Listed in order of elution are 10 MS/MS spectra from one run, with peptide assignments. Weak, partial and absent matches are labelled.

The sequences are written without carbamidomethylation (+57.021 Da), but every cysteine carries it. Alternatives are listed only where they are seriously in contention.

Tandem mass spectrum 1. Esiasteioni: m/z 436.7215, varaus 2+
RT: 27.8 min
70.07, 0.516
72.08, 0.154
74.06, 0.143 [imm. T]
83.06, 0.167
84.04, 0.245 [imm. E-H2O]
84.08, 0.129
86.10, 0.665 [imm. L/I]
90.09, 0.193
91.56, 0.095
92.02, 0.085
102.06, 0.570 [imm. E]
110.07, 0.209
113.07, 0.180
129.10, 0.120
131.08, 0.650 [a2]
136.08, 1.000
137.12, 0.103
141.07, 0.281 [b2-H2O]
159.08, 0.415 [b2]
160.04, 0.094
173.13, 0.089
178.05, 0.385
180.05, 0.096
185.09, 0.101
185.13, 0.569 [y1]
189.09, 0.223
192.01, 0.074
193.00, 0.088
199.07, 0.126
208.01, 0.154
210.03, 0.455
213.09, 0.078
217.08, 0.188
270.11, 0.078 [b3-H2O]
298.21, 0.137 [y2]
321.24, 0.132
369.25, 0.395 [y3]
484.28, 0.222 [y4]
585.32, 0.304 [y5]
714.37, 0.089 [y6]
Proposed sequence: ASETDALR(+10) - 0.99
Chemical formula: C28[13C]6H59N7[15N]4O15 | Matched intensity: 48% | Bonds covered: 6 of 7 | Source protein: Eukaryotic translation initiation factor 4 gamma 3 (EIF4G3, O43432)

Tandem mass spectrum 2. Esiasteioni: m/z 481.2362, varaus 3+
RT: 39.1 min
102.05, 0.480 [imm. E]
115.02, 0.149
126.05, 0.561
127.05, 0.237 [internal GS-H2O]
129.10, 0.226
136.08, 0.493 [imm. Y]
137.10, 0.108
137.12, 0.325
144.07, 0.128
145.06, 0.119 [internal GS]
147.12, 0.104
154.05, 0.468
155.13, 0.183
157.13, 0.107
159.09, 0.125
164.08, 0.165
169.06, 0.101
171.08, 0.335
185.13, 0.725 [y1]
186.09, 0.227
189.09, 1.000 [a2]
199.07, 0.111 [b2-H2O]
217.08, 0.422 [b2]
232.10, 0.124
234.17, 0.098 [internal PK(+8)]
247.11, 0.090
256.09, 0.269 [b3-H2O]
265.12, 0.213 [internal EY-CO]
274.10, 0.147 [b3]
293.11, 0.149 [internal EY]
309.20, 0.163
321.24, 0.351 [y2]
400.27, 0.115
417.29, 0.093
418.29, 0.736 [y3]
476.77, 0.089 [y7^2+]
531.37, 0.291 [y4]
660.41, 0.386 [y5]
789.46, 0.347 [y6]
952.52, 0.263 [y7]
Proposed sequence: SEGSEYEEIPK(+8)R(+10) - 0.50 or SEGSEYEELPK(+8)R(+10) - 0.50

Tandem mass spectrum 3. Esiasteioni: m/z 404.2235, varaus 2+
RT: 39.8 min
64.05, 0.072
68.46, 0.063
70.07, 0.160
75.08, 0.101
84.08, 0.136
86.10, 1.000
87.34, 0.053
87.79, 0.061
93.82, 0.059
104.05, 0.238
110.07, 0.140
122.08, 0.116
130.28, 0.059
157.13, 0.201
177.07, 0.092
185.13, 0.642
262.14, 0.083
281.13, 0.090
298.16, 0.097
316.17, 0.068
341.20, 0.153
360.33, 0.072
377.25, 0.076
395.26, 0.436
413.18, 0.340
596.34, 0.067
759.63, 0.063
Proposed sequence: unassigned

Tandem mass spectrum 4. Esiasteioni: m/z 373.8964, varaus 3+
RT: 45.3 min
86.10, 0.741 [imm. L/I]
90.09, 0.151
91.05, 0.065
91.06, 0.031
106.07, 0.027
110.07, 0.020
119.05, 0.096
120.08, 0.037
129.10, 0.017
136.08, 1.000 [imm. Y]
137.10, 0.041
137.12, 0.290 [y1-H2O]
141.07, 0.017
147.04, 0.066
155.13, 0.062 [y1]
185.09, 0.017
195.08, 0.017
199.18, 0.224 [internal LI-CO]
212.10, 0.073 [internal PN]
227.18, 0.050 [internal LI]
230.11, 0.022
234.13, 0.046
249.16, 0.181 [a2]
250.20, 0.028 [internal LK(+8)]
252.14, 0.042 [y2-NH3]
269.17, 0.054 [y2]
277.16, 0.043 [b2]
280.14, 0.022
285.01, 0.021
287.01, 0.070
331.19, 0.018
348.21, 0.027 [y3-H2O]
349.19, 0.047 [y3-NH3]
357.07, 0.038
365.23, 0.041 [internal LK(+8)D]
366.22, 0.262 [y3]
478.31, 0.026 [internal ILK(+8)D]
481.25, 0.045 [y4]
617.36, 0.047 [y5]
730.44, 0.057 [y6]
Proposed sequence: YLILK(+8)DPNK(+8) - 0.99
Chemical formula: C40[13C]12H86N8[15N]4O14 | Matched intensity: 80% | Bonds covered: 7 of 8 | Source protein: Eukaryotic translation initiation factor 3 subunit D (EIF3D, O15371)

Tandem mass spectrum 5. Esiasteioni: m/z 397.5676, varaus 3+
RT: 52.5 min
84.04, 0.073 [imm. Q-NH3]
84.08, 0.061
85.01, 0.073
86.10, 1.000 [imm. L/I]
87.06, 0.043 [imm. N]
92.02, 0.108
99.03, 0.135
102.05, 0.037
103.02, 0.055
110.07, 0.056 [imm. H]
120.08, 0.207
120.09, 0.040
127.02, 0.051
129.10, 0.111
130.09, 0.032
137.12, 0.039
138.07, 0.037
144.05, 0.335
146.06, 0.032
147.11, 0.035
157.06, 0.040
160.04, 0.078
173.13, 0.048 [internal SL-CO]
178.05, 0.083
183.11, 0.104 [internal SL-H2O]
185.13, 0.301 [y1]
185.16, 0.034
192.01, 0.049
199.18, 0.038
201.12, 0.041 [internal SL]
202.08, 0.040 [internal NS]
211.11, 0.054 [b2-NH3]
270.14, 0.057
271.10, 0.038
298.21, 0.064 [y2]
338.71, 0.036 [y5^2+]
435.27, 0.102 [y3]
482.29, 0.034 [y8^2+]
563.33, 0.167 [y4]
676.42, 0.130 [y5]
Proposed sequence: LNSSLIQHLR(+10) - 0.99
Chemical formula: C45[13C]6H89N13[15N]4O15 | Matched intensity: 56% | Bonds covered: 6 of 9 | Source protein: Zinc finger protein 82 homolog (ZFP82, Q8N141)

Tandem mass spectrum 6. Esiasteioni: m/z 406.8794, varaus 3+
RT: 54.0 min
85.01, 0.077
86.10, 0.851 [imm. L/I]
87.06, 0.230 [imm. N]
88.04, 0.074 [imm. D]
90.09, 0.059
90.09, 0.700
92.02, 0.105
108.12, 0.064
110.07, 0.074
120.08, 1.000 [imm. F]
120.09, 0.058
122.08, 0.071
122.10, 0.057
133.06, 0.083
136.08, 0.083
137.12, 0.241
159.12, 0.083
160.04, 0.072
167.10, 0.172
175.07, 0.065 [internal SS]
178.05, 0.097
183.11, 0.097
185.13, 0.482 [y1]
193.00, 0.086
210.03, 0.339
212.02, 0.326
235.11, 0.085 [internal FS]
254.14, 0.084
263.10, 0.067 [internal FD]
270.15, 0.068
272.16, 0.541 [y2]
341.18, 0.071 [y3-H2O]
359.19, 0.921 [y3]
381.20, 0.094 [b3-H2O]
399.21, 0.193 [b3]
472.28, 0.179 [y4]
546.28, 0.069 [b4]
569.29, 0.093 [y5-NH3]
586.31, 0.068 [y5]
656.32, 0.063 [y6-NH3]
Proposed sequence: K(+8)FDFSNLSSR(+10) - 0.99
Chemical formula: C41[13C]12H81N9[15N]6O17 | Matched intensity: 62% | Bonds covered: 7 of 9 | Source protein: Inhibitor of Bruton tyrosine kinase (IBTK, Q9P2D0)

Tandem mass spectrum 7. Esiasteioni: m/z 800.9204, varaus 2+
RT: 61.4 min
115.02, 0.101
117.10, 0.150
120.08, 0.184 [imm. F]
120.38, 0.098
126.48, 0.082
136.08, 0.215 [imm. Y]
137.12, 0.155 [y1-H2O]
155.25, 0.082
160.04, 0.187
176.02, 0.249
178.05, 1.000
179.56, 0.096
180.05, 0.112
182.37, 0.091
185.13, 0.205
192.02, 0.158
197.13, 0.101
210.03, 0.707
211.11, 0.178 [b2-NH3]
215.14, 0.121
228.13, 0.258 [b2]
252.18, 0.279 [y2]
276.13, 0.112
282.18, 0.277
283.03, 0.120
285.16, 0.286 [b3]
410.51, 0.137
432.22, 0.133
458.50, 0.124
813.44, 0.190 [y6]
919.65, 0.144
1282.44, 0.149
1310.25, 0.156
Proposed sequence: VQGFQVEYK(+8)DFPK(+8) - 0.75

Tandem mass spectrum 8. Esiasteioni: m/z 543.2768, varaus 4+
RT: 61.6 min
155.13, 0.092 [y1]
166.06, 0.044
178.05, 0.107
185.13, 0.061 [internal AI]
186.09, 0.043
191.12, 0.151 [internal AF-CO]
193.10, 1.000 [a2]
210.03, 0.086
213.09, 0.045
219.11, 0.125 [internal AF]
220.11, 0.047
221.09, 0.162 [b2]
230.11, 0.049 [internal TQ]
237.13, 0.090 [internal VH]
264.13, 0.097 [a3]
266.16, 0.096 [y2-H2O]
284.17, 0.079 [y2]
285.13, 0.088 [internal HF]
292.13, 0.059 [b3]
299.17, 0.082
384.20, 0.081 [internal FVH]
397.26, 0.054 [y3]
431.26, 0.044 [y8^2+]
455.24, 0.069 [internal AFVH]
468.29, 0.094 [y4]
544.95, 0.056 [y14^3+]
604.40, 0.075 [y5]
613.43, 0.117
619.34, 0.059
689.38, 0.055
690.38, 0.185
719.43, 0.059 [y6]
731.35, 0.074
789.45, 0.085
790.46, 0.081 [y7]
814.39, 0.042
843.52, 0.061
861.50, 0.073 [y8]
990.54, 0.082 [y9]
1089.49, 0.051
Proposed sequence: GYAFVHFETQEAADK(+8)AIEK(+8) - 0.99
Chemical formula: C86[13C]12H144N20[15N]4O31 | Matched intensity: 71% | Bonds covered: 12 of 18 | Source protein: Polyadenylate-binding protein 4 (PABPC4, Q13310)

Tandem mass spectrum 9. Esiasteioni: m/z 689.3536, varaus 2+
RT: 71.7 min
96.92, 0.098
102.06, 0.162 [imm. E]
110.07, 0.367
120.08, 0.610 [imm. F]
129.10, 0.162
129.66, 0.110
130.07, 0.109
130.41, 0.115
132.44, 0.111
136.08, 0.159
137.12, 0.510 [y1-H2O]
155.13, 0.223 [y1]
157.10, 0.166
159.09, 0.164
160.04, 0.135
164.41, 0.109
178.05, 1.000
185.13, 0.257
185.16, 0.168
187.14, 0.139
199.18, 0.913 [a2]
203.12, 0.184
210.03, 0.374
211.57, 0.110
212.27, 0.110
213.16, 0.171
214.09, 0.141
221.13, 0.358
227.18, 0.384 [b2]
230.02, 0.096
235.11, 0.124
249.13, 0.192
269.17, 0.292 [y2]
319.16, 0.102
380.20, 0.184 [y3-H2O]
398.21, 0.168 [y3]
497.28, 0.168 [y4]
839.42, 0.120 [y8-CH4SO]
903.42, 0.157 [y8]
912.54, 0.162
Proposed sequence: LLTFM(ox)GMAVENK(+8) - 0.70 or LLTFMGM(ox)AVENK(+8) - 0.25
Source protein: Eukaryotic translation initiation factor 3 subunit M (EIF3M, Q7L2H7)

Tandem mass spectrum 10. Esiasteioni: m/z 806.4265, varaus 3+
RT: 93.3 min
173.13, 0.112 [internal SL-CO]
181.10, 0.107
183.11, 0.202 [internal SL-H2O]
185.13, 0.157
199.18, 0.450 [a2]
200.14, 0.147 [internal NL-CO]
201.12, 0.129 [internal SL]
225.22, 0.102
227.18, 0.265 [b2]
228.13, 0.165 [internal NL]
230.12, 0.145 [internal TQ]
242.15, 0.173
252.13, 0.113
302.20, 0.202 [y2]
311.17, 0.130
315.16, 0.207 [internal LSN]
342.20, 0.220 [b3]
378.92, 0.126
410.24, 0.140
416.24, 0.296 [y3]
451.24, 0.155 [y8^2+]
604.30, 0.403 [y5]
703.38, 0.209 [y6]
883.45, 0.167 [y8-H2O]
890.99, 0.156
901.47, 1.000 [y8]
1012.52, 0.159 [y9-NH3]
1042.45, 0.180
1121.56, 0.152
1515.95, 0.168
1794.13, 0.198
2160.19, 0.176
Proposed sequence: LLDFGSLSNLQVTQPTVGMNFK(+8) - 0.90
Chemical formula: C102[13C]6H173N25[15N]2O33S | Matched intensity: 69% | Bonds covered: 7 of 21 | Source protein: Small ribosomal subunit protein eS17 (RPS17, P08708)

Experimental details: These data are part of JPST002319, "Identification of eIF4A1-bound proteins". The sample originates from Homo sapiens. SILAC labelling (light naive, heavy SBP-eIF4A1); streptavidin pulldown from lysates; pulldowns pooled; LC-MS/MS on Q Exactive. Experimental condition: strain: HEK293; material: cells; extract: streptavidin pulldown; silac mix: light naive cells vs heavy SBP-tagged eIF4A1-expressing cells. Peptides were generated by digestion with trypsin. The data come from Q Exactive.